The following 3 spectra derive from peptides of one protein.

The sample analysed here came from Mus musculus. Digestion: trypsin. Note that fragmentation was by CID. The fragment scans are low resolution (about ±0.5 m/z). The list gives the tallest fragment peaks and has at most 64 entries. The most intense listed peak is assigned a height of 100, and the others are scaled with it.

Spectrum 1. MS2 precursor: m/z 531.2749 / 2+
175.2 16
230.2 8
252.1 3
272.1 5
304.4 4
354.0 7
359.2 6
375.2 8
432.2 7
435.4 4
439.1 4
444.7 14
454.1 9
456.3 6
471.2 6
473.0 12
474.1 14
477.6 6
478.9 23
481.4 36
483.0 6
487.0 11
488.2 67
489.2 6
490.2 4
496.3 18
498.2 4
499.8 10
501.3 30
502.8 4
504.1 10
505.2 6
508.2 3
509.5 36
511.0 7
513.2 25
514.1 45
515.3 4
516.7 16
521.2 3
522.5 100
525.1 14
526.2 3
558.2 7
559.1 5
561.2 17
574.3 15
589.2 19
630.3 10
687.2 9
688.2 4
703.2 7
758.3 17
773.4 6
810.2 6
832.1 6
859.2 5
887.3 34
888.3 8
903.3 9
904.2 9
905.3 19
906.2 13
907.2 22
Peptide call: [TMT6plex]-EETPSNR
Conf.: 98%
Assigned peaks:
175.2 16 y1
230.2 8 none
252.1 3 none
272.1 5 y2-17
304.4 4 none
354.0 7 none
359.2 6 none
375.2 8 none
432.2 7 none
435.4 4 none
439.1 4 none
444.7 14 none
454.1 9 none
456.3 6 none
471.2 6 none
473.0 12 y4
474.1 14 none
477.6 6 none
478.9 23 none
481.4 36 none
483.0 6 none
487.0 11 none
488.2 67 b2
489.2 6 b2 13C
490.2 4 none
496.3 18 none
498.2 4 none
499.8 10 none
501.3 30 none
502.8 4 none
504.1 10 none
505.2 6 none
508.2 3 none
509.5 36 none
511.0 7 none
513.2 25 none
514.1 45 none
515.3 4 none
516.7 16 none
521.2 3 none
522.5 100 prec-18^2
525.1 14 none
526.2 3 none
558.2 7 none
559.1 5 none
561.2 17 a3
574.3 15 y5
589.2 19 b3
630.3 10 none
687.2 9 none
688.2 4 none
703.2 7 y6
758.3 17 none
773.4 6 b5
810.2 6 none
832.1 6 none
859.2 5 none
887.3 34 b6
888.3 8 b6 13C
903.3 9 none
904.2 9 none
905.3 19 none
906.2 13 none
907.2 22 none

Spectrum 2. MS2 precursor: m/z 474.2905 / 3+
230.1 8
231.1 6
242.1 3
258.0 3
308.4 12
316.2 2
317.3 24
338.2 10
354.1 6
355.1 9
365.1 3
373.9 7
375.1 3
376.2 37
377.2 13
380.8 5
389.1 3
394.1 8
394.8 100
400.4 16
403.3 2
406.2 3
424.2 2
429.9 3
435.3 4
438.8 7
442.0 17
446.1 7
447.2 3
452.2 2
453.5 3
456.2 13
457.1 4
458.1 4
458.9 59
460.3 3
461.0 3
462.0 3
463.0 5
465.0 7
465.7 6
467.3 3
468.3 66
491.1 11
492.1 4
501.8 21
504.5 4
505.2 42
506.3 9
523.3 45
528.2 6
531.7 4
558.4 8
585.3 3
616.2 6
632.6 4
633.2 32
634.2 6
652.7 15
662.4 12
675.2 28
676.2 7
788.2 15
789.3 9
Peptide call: [TMT6plex]-GIQFLQEK[TMT6plex]
Conf.: 99%
Assigned peaks:
230.1 8 none
231.1 6 none
242.1 3 none
258.0 3 none
308.4 12 none
316.2 2 none
317.3 24 y3^2
338.2 10 b4^2
354.1 6 none
355.1 9 none
365.1 3 none
373.9 7 none
375.1 3 none
376.2 37 y1
377.2 13 y1 13C
380.8 5 none
389.1 3 none
394.1 8 none
394.8 100 b5^2
400.4 16 none
403.3 2 none
406.2 3 none
424.2 2 none
429.9 3 none
435.3 4 none
438.8 7 none
442.0 17 none
446.1 7 none
447.2 3 none
452.2 2 none
453.5 3 none
456.2 13 none
457.1 4 none
458.1 4 none
458.9 59 b6^2
460.3 3 none
461.0 3 none
462.0 3 none
463.0 5 none
465.0 7 none
465.7 6 none
467.3 3 none
468.3 66 prec-18^3
491.1 11 none
492.1 4 none
501.8 21 none
504.5 4 none
505.2 42 y2
506.3 9 y2 13C
523.3 45 b7^2
528.2 6 b3
531.7 4 none
558.4 8 none
585.3 3 none
616.2 6 none
632.6 4 none
633.2 32 y3
634.2 6 y3 13C
652.7 15 none
662.4 12 none
675.2 28 b4
676.2 7 b4 13C
788.2 15 b5
789.3 9 b5 13C

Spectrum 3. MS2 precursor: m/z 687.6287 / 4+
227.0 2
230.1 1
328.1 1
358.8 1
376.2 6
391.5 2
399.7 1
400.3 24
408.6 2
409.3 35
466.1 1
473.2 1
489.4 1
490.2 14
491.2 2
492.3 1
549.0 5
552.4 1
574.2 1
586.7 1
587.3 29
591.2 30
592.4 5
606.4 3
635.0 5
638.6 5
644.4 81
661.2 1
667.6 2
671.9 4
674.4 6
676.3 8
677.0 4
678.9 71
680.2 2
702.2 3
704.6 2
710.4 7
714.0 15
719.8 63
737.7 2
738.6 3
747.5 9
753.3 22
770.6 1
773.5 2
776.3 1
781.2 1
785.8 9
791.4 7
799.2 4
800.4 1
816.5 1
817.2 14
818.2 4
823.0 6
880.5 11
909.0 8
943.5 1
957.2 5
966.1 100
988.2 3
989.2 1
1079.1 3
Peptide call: [TMT6plex]-K[TMT6plex]ETARPGFEAVDGNPETNK[TMT6plex]
Conf.: 99%
Assigned peaks:
227.0 2 none
230.1 1 none
328.1 1 none
358.8 1 none
376.2 6 y1
391.5 2 none
399.7 1 none
400.3 24 none
408.6 2 none
409.3 35 b3^2 or y5^2
466.1 1 none
473.2 1 none
489.4 1 none
490.2 14 y2
491.2 2 y2 13C
492.3 1 none
549.0 5 none
552.4 1 none
574.2 1 none
586.7 1 none
587.3 29 b1
591.2 30 y3
592.4 5 y3 13C
606.4 3 none
635.0 5 none
638.6 5 none
644.4 81 y16^3 or b14^3
661.2 1 none
667.6 2 none
671.9 4 none
674.4 6 none
676.3 8 none
677.0 4 none
678.9 71 none
680.2 2 none
702.2 3 none
704.6 2 none
710.4 7 none
714.0 15 none
719.8 63 b16^3
737.7 2 none
738.6 3 none
747.5 9 none
753.3 22 b17^3
770.6 1 none
773.5 2 b10^2
776.3 1 none
781.2 1 none
785.8 9 none
791.4 7 none
799.2 4 none
800.4 1 none
816.5 1 none
817.2 14 y5
818.2 4 y5 13C
823.0 6 b11^2
880.5 11 b12^2
909.0 8 b13^2
943.5 1 none
957.2 5 none
966.1 100 y16^2 or b14^2
988.2 3 none
989.2 1 none
1079.1 3 b16^2

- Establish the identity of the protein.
  Golgi-specific brefeldin A-resistance guanine nucleotide exchange factor 1 (Gbf1, Q6DFZ1).